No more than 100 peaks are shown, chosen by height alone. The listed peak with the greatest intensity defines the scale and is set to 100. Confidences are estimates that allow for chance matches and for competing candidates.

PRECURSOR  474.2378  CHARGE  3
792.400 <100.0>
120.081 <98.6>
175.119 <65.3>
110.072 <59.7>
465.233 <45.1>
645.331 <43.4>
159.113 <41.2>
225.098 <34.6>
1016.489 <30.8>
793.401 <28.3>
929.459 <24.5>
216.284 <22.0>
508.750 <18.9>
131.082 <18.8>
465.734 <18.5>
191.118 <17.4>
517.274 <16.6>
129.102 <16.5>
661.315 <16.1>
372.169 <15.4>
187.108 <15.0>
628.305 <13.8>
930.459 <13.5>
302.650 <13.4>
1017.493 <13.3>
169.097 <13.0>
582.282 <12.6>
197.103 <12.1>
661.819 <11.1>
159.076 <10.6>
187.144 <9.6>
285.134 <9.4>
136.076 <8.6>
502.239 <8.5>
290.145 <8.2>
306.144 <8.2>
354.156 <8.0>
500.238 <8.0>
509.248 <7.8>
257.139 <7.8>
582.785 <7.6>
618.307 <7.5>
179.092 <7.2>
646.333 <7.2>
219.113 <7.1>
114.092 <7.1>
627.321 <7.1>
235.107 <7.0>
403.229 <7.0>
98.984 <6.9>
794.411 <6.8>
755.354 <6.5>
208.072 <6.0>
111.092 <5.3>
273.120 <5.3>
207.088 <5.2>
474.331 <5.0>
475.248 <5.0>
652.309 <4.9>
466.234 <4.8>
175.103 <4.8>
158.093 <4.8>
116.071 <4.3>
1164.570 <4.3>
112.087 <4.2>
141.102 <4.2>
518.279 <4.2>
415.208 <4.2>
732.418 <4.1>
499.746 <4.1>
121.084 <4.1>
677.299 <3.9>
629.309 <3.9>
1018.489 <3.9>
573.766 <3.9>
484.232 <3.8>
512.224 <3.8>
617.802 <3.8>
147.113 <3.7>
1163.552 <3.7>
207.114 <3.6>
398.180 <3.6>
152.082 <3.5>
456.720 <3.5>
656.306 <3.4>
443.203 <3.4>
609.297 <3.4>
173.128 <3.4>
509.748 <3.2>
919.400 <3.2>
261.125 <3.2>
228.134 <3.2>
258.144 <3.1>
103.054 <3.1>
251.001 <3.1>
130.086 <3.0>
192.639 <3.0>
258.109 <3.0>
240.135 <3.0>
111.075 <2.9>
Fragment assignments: 110.072 = imm H | 111.075 = imm H isotope | 112.087 = imm R-NH3 | 120.081 = imm F | 121.084 = imm F isotope | 131.082 = internal SA-CO | 158.093 = y1-NH3 | 159.076 = internal SA | 159.113 = a2 | 169.097 = b2-H2O | 175.119 = y1 | 187.108 = b2 | 191.118 = internal AF-CO | 197.103 = internal SH-CO | 207.088 = internal SH-H2O | 207.114 = internal FS-CO | 219.113 = internal AF | 225.098 = internal SH | 228.134 = internal NI | 235.107 = internal FS | 240.135 = b3-H2O | 257.139 = internal HF-CO | 258.144 = internal HF-CO isotope | 273.120 = y2-NH3 | 285.134 = internal HF | 290.145 = y2 | 306.144 = internal SAF | 354.156 = internal FSH-H2O | 372.169 = internal FSH | 403.229 = y3 | 443.203 = internal AFSH | 456.720 = y7-NH3^2+ | 465.233 = y7^2+ | 465.734 = y7^2+ isotope | 466.234 = y7^2+ 2nd isotope | 499.746 = y8-H2O^2+ | 508.750 = y8^2+ | 509.248 = y8^2+ isotope | 509.748 = y8^2+ 2nd isotope | 517.274 = y4 | 518.279 = y4 isotope | 573.766 = y9-NH3^2+ | 582.282 = y9^2+ | 582.785 = y9^2+ isotope | 617.802 = y10^2+ | 627.321 = y5-H2O | 628.305 = y5-NH3 | 629.309 = y5-NH3 isotope | 645.331 = y5 | 646.333 = y5 isotope | 652.309 = y11-H2O^2+ | 661.315 = y11^2+ | 661.819 = y11^2+ isotope | 792.400 = y6 | 793.401 = y6 isotope | 794.411 = y6 2nd isotope | 929.459 = y7 | 930.459 = y7 isotope | 1016.489 = y8 | 1017.493 = y8 isotope | 1018.489 = y8 2nd isotope | 1163.552 = y9
Hits: {"VSAFSHFQNIDR": "firm"}
PTMs: none
Share of listed intensity explained: 82%
Backbone bonds with an ion: 11 of 11
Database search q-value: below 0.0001
Protein's organism: Echinococcus multilocularis
Residues the ladder does not order: none

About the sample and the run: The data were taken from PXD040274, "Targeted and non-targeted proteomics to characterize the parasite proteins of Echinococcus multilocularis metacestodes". Taxon: Echinococcus multilocularis. The protein sample was treated with trypsin for digestion. Fragmentation type: HCD.